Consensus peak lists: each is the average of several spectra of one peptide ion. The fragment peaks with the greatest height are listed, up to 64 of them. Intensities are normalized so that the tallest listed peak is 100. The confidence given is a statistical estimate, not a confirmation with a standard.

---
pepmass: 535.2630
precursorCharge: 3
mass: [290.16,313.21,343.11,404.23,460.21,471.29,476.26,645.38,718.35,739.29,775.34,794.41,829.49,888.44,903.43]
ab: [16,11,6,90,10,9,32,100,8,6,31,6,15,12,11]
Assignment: GN(deam)ASEIMALAGIAN(deam)GGR
Confidence: 0.90
Other possibilities: none close
Modifications: deamidation on N2 and deamidation on N14
Formula: C65H110N20O25S
Share of listed intensity explained: 77%
Backbone bonds with an ion: 5 of 16
From protein: Hydroxyethylthiazole kinase (thiM, P76423)
Residues: 126-142
Organism: Escherichia coli
Order not shown by the fragments: G1-E5, I6-A8, G11-A13, N14-R17
Identified fragments:
645.38 → y7
404.23 → y4
775.34 → b8
829.49 → y9
888.44 → b9
313.21 → b4-H2O
460.21 → b5
471.29 → b10-H2O 2+

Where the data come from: Sample: Escherichia coli. These are HCD spectra. Fragment tolerance: 0.5 m/z.